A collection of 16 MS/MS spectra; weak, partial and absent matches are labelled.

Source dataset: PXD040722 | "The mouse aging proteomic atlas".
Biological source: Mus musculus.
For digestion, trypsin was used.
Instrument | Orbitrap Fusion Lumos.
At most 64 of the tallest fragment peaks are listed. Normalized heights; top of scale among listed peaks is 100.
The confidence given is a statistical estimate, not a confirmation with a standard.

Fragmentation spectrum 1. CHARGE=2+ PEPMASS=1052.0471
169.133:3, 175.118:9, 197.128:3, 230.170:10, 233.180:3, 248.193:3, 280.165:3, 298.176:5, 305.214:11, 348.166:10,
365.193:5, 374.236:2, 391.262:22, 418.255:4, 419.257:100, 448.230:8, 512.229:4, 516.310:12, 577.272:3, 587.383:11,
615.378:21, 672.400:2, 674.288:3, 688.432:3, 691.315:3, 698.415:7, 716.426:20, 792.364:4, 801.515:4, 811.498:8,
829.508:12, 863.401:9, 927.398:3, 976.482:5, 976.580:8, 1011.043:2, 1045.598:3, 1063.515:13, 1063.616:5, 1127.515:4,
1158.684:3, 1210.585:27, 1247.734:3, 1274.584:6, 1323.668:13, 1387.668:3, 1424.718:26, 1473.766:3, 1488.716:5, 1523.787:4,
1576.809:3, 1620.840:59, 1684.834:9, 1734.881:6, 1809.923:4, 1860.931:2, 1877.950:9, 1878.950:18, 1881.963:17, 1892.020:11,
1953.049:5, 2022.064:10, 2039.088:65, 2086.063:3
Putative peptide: [TMTpro]-NPVTIFSLATNEM[Oxidation]W[Trp->Kynurenin]R
Assignment confidence: high
Theoretical neutral mass: 2102.0791 Da; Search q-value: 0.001; Taxon: Mus musculus
Identified fragments: {"y1+": 175.118, "y2+": 365.193, "y3+": 512.229, "y7+": 927.398, "y9+": 1127.515, "y10+": 1274.584, "y11+": 1387.668, "y12+": 1488.716, "y14+": 1684.834, "b1+": 419.257, "b2+": 516.310, "b3+": 615.378, "b4+": 716.426, "b5+": 829.508, "b6+": 976.580, "b7+": 1063.616, "b9+": 1247.734, "y2-NH3+": 348.166, "y3-CH4SO+": 448.230, "y4-CH4SO+": 577.272, "y5-CH4SO+": 691.315, "y6-CH4SO+": 792.364, "y7-CH4SO+": 863.401, "y8-CH4SO+": 976.482, "y9-CH4SO+": 1063.515, "y10-CH4SO+": 1210.585, "y11-CH4SO+": 1323.668, "y12-CH4SO+": 1424.718, "y13-CH4SO+": 1523.787, "y14-CH4SO+": 1620.840, "b4-H2O+": 698.415, "b5-H2O+": 811.498, "b7-H2O+": 1045.598, "b8-H2O+": 1158.684, "a1+": 391.262, "a3+": 587.383, "a4+": 688.432, "a5+": 801.515, "int. PV-CO": 169.133, "int. PV": 197.128, "int. PVT-H2O": 280.165, "int. PVT": 298.176, "intact tag": 305.214}

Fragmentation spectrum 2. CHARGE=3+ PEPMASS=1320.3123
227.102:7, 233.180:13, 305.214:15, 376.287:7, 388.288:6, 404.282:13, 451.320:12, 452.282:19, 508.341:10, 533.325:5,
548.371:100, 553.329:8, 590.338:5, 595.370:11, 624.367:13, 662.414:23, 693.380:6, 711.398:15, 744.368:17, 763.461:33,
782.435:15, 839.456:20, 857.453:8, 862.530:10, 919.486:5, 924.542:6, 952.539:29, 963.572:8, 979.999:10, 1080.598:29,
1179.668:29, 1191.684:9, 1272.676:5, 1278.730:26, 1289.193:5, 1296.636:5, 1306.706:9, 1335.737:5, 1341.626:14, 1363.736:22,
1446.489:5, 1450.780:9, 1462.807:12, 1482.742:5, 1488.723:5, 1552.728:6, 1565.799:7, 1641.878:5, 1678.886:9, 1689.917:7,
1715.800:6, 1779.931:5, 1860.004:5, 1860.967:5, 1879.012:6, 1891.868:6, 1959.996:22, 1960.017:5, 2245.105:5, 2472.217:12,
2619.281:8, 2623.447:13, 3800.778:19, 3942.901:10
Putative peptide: [+304.2071]-VEQQEEILRPDTTDQGTPEFPEEELC[+45.9877]SGK[+304.2071]
Assignment confidence: high
Taxon: Mus musculus
Identified fragments: {"y1+": 451.320, "y2+": 508.341, "y3+": 595.370, "y4+": 744.368, "y5+": 857.453, "y9+": 1341.626, "b1+": 404.282, "b2+": 533.325, "b11+": 1641.878, "b14++": 979.999, "b17+": 2245.105, "a1+": 376.287, "intact tag": 305.214}

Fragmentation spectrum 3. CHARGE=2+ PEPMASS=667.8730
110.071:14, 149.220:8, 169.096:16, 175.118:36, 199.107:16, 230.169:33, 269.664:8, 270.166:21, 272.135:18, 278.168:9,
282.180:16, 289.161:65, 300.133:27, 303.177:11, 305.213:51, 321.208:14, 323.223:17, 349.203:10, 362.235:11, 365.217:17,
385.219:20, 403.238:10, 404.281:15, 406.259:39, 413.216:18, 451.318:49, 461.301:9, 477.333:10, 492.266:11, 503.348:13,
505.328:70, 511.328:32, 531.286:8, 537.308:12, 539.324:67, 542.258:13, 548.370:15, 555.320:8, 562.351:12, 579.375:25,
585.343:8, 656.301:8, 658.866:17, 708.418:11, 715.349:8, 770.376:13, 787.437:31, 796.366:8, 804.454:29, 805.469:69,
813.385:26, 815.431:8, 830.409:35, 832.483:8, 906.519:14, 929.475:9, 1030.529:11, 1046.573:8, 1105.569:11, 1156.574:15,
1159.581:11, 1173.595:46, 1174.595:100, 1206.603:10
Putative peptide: [TMTpro]-TVPW[Oxidation]LENR
Assignment confidence: low
Other possibilities: [TMTpro]-TVP[Oxidation]WLENR, very low
Identified fragments (first sequence): {"y1+": 175.118, "y2+": 289.161, "y4+": 531.286, "y6+": 830.409, "y7+": 929.475, "b1+": 406.259, "b2+": 505.328, "b4+": 804.454, "b6+": 1046.573, "y2-NH3+": 272.135, "y5-H2O+": 715.349, "y6-NH3+": 813.385, "a2+": 477.333, "precursor-H2O++": 658.866, "int. PW[Oxidation]L": 413.216, "int. PW[Oxidation]LE": 542.258, "int. PW[Oxidation]LEN": 656.301, "intact tag": 305.213}

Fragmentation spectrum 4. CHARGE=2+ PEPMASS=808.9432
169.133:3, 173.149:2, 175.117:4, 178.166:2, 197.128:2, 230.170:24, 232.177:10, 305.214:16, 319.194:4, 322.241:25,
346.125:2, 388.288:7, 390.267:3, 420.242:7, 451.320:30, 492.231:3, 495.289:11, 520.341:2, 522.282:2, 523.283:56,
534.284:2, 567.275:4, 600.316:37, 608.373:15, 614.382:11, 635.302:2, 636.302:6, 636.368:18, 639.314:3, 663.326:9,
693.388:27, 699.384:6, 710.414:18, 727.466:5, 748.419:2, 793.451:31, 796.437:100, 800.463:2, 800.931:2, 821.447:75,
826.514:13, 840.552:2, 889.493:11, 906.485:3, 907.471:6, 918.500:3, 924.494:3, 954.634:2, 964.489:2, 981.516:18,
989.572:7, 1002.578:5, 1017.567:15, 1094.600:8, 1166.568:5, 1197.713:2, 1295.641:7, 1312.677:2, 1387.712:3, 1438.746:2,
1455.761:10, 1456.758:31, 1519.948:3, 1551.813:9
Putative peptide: [+304.2071]-W[+31.9898]IGQPVC[+45.9877]K[+304.2071]
Assignment confidence: low
Identified fragments: {"y1+": 451.320, "y2+": 600.316, "y3+": 699.384, "y4+": 796.437, "y5+": 924.494, "y6+": 981.516, "y7+": 1094.600, "b1+": 523.283, "b2+": 636.368, "b3+": 693.388, "b4+": 821.447, "b5+": 918.500, "b6+": 1017.567, "b7+": 1166.568, "y5-NH3+": 907.471, "y6-NH3+": 964.489, "a1+": 495.289, "a2+": 608.373, "a4+": 793.451, "a6+": 989.572, "int. PV-CO": 169.133, "int. PV": 197.128, "int. PVC[+45.9877]": 346.125, "intact tag": 305.214}

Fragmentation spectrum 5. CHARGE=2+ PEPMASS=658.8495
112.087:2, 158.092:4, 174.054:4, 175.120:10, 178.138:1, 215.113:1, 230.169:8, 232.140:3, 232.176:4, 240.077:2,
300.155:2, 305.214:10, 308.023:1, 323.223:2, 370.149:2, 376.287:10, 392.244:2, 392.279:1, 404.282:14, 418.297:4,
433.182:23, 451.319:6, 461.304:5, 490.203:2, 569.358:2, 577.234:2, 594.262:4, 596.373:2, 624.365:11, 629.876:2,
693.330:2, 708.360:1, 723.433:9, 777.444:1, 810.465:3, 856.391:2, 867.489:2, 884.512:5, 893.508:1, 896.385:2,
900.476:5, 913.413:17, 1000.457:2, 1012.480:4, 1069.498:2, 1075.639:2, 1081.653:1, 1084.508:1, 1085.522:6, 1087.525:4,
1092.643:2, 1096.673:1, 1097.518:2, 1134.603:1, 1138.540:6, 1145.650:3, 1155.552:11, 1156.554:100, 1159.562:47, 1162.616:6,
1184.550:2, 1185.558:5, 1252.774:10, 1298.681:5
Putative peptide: [TMTpro]-VGYVSGW[Dioxidation]GR
Assignment confidence: high
Theoretical neutral mass: 1315.6845 Da; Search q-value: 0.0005; Taxon: Mus musculus
Identified fragments: {"y1+": 175.120, "y2+": 232.140, "y5+": 594.262, "y6+": 693.330, "y7+": 856.391, "y8+": 913.413, "b1+": 404.282, "b2+": 461.304, "b3+": 624.365, "b4+": 723.433, "b5+": 810.465, "b6+": 867.489, "y1-NH3+": 158.092, "y2-NH3+": 215.113, "y3-NH3+": 433.182, "y4-NH3+": 490.203, "y5-NH3+": 577.234, "y8-NH3+": 896.385, "a1+": 376.287, "a3+": 596.373, "imm. R-NH3": 112.087, "intact tag": 305.214}

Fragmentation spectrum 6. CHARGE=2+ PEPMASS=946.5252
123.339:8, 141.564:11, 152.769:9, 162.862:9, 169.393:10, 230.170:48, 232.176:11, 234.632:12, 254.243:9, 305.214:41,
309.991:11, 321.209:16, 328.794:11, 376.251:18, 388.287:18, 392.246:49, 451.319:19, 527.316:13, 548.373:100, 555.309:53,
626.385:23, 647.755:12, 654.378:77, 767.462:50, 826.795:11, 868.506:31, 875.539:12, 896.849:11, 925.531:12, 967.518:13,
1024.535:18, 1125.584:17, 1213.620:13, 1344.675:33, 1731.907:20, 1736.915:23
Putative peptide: [TMTpro]-SYVITGSW[Dioxidation]NPK[TMTpro]
Assignment confidence: high
Theoretical neutral mass: 1891.0337 Da; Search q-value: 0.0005; Taxon: Mus musculus
Identified fragments: {"y1+": 451.319, "y2+": 548.373, "y5+": 967.518, "y6+": 1024.535, "y7+": 1125.584, "b1+": 392.246, "b2+": 555.309, "b3+": 654.378, "b4+": 767.462, "b5+": 868.506, "b6+": 925.531, "b9+": 1344.675, "a2+": 527.316, "a3+": 626.385, "intact tag": 305.214}

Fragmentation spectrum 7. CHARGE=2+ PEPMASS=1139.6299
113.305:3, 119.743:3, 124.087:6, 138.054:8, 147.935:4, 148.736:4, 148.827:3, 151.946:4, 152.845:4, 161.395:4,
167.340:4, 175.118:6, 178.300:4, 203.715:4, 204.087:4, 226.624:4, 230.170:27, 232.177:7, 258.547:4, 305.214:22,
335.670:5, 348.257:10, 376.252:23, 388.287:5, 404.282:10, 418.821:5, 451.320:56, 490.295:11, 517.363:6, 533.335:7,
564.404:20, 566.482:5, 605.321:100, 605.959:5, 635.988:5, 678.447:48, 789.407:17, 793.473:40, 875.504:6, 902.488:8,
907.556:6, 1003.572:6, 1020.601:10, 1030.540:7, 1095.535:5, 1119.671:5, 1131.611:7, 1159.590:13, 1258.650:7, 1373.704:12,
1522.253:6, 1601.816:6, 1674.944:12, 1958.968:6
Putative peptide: [TMTpro]-ANDPSLQEVNLN[Deamidated]NIK[TMTpro]
Assignment confidence: very high
Theoretical neutral mass: 2277.2462 Da; Taxon: Mus musculus
Identified fragments: {"y1+": 451.320, "y2+": 564.404, "y3+": 678.447, "y4+": 793.473, "y6+": 1020.601, "y7+": 1119.671, "b1+": 376.252, "b2+": 490.295, "b3+": 605.321, "b5+": 789.407, "b6+": 902.488, "b7+": 1030.540, "b8+": 1159.590, "b9+": 1258.650, "y6-NH3+": 1003.572, "a1+": 348.257, "intact tag": 305.214}

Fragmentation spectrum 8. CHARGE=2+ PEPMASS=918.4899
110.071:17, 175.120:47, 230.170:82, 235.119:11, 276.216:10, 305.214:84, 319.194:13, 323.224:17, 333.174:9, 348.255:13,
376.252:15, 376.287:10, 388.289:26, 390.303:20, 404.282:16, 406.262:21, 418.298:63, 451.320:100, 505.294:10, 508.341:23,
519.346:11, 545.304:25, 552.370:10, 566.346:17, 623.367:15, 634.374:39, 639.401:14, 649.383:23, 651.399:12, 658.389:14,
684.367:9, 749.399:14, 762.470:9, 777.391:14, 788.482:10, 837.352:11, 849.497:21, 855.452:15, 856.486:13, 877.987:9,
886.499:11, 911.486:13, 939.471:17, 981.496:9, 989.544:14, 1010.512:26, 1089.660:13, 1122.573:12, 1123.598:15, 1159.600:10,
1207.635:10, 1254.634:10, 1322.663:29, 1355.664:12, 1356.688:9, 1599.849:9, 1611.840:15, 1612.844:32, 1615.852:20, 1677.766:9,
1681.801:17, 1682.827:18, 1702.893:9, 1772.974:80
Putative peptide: [TMTpro]-LTDW[Dioxidation]SALM[Oxidation]DK[TMTpro]
Assignment confidence: high
Theoretical neutral mass: 1834.9632 Da; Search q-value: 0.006; Taxon: Mus musculus
Identified fragments: {"y1+": 451.320, "y2+": 566.346, "b1+": 418.298, "b2+": 519.346, "b3+": 634.374, "b5+": 939.471, "b6+": 1010.512, "b7+": 1123.598, "y3-CH4SO+": 649.383, "y4-CH4SO+": 762.470, "a1+": 390.303, "intact tag": 305.214}

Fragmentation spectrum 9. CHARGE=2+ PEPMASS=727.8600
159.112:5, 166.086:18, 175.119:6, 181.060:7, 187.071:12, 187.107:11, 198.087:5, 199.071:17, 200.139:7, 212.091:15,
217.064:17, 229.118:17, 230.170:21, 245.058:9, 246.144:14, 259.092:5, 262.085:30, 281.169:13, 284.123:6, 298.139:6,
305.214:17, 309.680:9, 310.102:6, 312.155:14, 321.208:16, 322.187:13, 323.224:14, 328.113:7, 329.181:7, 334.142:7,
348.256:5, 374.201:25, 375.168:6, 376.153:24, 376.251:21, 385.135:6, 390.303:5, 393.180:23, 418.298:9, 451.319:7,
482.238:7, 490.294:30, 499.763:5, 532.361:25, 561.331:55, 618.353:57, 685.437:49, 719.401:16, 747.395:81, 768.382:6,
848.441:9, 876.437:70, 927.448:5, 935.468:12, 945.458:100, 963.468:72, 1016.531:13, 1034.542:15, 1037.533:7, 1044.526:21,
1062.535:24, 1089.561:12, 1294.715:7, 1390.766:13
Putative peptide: [TMTpro]-ANAGEESVM[Oxidation]NL
Assignment confidence: very high
Theoretical neutral mass: 1453.7043 Da; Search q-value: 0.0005; Taxon: Mus musculus
Identified fragments: {"y2+": 246.144, "y3+": 393.180, "b1+": 376.251, "b2+": 490.294, "b3+": 561.331, "b4+": 618.353, "b5+": 747.395, "b6+": 876.437, "b7+": 963.468, "b8+": 1062.535, "y2-NH3+": 229.118, "y3-CH4SO+": 329.181, "y3-H2O+": 375.168, "y3-NH3+": 376.153, "b7-H2O+": 945.458, "b8-H2O+": 1044.526, "a1+": 348.256, "a5+": 719.401, "a6+": 848.441, "a7+": 935.468, "a8+": 1034.542, "int. SV-CO": 159.112, "int. GE": 187.071, "int. SV": 187.107, "int. EE": 259.092, "int. M[Oxidation]N": 262.085, "int. SVM[Oxidation]": 334.142, "intact tag": 305.214}

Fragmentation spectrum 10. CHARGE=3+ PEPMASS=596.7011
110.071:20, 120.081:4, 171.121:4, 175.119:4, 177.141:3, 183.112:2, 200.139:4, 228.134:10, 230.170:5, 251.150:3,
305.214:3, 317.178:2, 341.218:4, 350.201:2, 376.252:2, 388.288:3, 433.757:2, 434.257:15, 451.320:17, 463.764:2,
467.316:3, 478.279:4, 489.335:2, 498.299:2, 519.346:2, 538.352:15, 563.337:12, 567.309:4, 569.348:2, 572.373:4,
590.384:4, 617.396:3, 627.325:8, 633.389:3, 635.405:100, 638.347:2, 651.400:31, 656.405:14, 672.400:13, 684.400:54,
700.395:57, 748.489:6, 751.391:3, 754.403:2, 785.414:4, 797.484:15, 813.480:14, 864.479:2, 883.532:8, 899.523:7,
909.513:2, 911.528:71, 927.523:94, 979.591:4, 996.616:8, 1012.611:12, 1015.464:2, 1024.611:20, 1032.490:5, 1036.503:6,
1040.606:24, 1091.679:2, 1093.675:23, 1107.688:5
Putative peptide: unidentified

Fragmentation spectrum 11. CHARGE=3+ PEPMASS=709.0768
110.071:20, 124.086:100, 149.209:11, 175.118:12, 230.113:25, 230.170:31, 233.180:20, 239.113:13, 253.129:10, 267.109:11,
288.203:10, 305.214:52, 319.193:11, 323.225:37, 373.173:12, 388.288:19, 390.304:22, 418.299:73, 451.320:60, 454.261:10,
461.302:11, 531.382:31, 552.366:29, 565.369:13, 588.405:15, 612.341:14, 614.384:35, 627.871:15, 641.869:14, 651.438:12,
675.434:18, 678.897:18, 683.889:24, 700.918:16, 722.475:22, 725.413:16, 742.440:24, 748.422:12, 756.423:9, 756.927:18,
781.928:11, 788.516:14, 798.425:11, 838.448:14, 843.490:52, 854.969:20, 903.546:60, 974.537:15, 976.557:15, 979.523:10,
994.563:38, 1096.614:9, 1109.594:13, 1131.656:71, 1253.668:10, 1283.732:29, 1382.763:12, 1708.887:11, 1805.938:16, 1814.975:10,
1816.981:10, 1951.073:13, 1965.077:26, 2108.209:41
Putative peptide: not identified

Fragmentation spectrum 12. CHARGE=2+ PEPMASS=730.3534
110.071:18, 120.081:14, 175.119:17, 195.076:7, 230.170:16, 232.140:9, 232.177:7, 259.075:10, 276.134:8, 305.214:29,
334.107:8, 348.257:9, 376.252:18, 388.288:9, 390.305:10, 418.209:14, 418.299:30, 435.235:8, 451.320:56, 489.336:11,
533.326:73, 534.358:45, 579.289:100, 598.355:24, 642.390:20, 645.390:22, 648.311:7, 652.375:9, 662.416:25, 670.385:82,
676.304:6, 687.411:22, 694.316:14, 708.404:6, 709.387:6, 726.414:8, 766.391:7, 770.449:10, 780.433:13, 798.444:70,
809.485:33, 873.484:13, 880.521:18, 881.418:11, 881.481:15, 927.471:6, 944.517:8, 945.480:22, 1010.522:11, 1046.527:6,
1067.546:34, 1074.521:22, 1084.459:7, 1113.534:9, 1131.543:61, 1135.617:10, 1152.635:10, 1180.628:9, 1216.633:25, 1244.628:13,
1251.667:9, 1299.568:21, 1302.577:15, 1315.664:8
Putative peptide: [+304.2071]-AIC[+45.9877]GAN[+0.9840]GSPYR
Assignment confidence: moderate
Identified fragments: {"y1+": 175.119, "y3+": 435.235, "y5+": 579.289, "y6+": 694.316, "y10+": 1084.459, "b1+": 376.252, "b2+": 489.336, "b5+": 766.391, "b6+": 881.418, "y3-NH3+": 418.209, "y6-H2O+": 676.304, "a1+": 348.257, "intact tag": 305.214}

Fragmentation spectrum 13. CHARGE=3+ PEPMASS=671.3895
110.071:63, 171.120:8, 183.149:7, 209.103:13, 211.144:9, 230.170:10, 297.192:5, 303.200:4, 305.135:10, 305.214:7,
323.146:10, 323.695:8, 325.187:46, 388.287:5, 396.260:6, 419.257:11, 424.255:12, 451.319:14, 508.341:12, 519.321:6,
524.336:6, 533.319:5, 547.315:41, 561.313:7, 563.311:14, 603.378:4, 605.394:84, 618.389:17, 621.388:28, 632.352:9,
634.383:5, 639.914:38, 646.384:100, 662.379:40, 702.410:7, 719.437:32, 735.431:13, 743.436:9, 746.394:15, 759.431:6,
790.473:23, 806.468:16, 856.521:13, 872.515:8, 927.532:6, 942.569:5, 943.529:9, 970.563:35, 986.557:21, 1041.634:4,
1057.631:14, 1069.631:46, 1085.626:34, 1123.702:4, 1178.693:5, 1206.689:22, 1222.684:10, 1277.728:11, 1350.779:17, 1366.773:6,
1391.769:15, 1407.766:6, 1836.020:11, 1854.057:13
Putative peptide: [TMTpro]-NQVPINVHANP[Oxidation]GK[TMTpro]
Assignment confidence: low
Other possibilities: [TMTpro]-NQVP[Oxidation]INVHANPGK[TMTpro], very low; [TMTpro]-NQVPINVH[Oxidation]ANPGK[TMTpro], very low
Identified fragments (first sequence): {"y1+": 451.319, "y2+": 508.341, "y3+": 621.388, "y4+": 735.431, "y5+": 806.468, "y6+": 943.529, "y10+": 1366.773, "b1+": 419.257, "b2+": 547.315, "b3+": 646.384, "b4+": 743.436, "b5+": 856.521, "b6+": 970.563, "b7+": 1069.631, "b8+": 1206.689, "b9+": 1277.728, "b10+": 1391.769, "y3-H2O+": 603.378, "a2+": 519.321, "a3+": 618.389, "a6+": 942.569, "a7+": 1041.634, "a8+": 1178.693, "int. PI-CO": 183.149, "int. HA": 209.103, "int. PI": 211.144, "int. HAN": 323.146, "int. QVP": 325.187, "int. VPIN": 424.255, "int. PINVH": 561.313, "int. PINVHA": 632.352, "imm. H": 110.071, "intact tag": 305.214}

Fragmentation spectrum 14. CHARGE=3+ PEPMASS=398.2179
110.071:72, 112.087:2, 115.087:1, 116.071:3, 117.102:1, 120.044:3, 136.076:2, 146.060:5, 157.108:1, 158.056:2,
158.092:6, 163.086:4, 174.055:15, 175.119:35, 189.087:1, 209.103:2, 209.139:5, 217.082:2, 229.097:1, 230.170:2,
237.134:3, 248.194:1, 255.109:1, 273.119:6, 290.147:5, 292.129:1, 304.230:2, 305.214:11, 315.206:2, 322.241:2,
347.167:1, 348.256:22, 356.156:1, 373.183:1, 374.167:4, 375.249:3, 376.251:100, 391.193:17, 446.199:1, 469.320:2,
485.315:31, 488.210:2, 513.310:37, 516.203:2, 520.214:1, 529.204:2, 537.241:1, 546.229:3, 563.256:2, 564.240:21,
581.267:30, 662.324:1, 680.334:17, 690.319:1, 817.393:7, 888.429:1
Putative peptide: [TMTpro]-AHVW[Trp->Kynurenin]TDR
Assignment confidence: high
Theoretical neutral mass: 1191.6321 Da; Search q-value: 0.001; Taxon: Mus musculus
Identified fragments: {"y1+": 175.119, "y2+": 290.147, "y3+": 391.193, "y4+": 581.267, "y5+": 680.334, "y6+": 817.393, "b1+": 376.251, "b2+": 513.310, "y1-H2O+": 157.108, "y1-NH3+": 158.092, "y2-NH3+": 273.119, "y3-H2O+": 373.183, "y3-NH3+": 374.167, "y4-H2O+": 563.256, "y4-NH3+": 564.240, "y5-H2O+": 662.324, "a1+": 348.256, "a2+": 485.315, "int. TD-CO": 189.087, "int. HV-CO": 209.139, "int. TD": 217.082, "int. HV": 237.134, "int. W[Trp->Kynurenin]T": 292.129, "imm. H": 110.071, "imm. R-NH3": 112.087, "intact tag": 305.214}

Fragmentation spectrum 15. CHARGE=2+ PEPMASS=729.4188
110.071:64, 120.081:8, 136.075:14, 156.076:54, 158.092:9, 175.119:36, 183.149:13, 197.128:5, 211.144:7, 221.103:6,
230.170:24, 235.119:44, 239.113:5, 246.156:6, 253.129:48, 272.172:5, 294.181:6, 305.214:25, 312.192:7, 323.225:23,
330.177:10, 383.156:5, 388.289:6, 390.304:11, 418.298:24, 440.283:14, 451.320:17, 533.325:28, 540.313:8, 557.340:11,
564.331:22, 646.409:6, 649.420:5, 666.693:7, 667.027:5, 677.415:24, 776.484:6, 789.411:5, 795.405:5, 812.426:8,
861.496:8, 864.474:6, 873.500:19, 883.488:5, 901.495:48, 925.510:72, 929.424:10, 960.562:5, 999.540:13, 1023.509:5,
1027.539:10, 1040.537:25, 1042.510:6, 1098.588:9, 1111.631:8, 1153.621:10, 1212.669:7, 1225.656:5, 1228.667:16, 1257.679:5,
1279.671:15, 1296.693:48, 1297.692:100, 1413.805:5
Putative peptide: [TMTpro]-LDID[Dehydrated]SAPITAR
Assignment confidence: low
Other possibilities: [TMTpro]-LDIDS[Dehydrated]APITAR, very low
Taxon: Mus musculus
Identified fragments (first sequence): {"y1+": 175.119, "y2+": 246.156, "y5+": 557.340, "y8+": 812.426, "y9+": 925.510, "y10+": 1040.537, "b1+": 418.298, "b2+": 533.325, "b3+": 646.409, "b6+": 901.495, "b8+": 1111.631, "b9+": 1212.669, "y1-NH3+": 158.092, "y3-NH3+": 330.177, "y5-NH3+": 540.313, "y8-NH3+": 795.405, "y10-NH3+": 1023.509, "b6-H2O+": 883.488, "a1+": 390.304, "a6+": 873.500, "int. PIT-H2O": 294.181, "int. PIT": 312.192, "intact tag": 305.214}

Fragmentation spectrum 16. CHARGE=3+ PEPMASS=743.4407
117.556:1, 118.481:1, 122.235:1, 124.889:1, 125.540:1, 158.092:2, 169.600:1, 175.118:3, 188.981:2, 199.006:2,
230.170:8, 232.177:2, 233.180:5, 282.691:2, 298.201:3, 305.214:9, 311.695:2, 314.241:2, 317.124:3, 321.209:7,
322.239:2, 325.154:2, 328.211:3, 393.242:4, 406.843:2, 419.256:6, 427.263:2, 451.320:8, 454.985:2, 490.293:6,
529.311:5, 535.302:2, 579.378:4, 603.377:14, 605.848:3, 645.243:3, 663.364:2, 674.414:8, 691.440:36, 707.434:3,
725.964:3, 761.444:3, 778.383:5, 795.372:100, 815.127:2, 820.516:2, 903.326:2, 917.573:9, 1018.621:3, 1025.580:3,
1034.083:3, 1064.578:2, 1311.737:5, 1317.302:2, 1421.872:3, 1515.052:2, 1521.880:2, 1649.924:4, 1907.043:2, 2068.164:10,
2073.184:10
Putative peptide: [TMTpro]-TEQDK[TMTpro]TPLQQK[TMTpro]
Assignment confidence: very high
Theoretical neutral mass: 2227.2994 Da; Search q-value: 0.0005; Taxon: Mus musculus
Identified fragments: {"y1+": 451.320, "y2+": 579.378, "y3+": 707.434, "y4+": 820.516, "y5+": 917.573, "y6+": 1018.621, "y7++": 725.964, "b2+": 535.302, "b3+": 663.364, "b4+": 778.383, "b5++": 605.848, "b6+": 1311.737, "b8+": 1521.880, "b8++": 761.444, "b9+": 1649.924, "intact tag": 305.214}